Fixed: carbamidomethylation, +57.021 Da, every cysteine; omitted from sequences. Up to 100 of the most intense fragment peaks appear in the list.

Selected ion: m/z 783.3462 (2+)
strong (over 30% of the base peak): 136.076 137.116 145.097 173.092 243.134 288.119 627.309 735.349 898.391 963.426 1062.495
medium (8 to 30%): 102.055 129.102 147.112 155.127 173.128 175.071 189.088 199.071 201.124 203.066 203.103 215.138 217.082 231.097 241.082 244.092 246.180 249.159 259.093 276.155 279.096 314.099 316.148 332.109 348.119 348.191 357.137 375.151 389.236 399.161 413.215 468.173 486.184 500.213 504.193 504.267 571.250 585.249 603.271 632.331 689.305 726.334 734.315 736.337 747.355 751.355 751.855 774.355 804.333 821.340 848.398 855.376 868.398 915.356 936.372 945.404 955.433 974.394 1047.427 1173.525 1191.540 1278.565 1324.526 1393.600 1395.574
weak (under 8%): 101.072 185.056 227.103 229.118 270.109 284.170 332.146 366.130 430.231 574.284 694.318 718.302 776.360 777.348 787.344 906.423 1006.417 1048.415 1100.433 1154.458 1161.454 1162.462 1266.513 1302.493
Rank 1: TADSEVN[+0.9840]TDQDIEK
Estimated confidence: 99%
Mods: deamidation on N7; Chemical formula: C62H100N16O31; Monoisotopic mass: 1564.6740 Da; Observed mass: 1564.678 Da; Order taken from the database: T1-A2
Peak labels:
963.426: y_8
1062.495: y_9
173.092: b_2
145.097: a_2
288.119: b_3
848.398: y_7
1393.600: y_12
486.184: b_5-H2O
1278.565: y_11
1191.540: y_10
747.355: y_6
102.055: E immonium
504.193: b_5
147.112: y_1
632.331: y_5
314.099: int. DSE-H2O
276.155: y_2
504.267: y_4
129.102: y_1-H2O
389.236: y_3
585.249: b_6-H2O
375.151: b_4
332.109: int. DSE
945.404: y_8-H2O
316.148: int. SEV
1173.525: y_10-H2O
603.271: b_6
357.137: b_4-H2O
270.109: b_3-H2O
101.072: Q immonium

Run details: In terms of species, the sample is from Homo sapiens. Experimental condition: material: prostate tissue, FFPE radical prostatectomy; extract: whole cell protein extract, FASP digest; method: super-SILAC spike-in, SAX fractionation, Q Exactive. The protease used was trypsin. Fragmented by HCD.